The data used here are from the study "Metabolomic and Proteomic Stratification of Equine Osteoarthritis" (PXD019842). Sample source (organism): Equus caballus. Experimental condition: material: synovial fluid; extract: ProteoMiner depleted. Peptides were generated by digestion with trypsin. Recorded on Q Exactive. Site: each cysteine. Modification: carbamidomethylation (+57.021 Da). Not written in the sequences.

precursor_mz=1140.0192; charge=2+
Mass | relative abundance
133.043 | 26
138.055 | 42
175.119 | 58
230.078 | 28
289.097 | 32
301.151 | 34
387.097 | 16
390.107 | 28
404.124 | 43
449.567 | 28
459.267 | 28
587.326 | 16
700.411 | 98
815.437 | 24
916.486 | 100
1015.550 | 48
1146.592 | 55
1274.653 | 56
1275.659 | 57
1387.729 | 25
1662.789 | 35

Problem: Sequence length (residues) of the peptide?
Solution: The peptide is 20 residues long.

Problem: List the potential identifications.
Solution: GGDVCQDCIQMVTDIQNAVR (prob. 99%)

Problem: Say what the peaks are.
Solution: 133.043 [C(cam) immonium], 175.119 [y(1)], 230.078 [b(3)], 289.097 [int. CQ], 404.124 [int. CQD], 459.267 [y(4)], 587.326 [y(5)], 700.411 [y(6)], 815.437 [y(7)], 916.486 [y(8)], 1015.550 [y(9)], 1146.592 [y(10)], 1274.653 [y(11)], 1275.659 [y(11) 13C], 1387.729 [y(12)], 1662.789 [y(14)]

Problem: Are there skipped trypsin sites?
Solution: None were missed.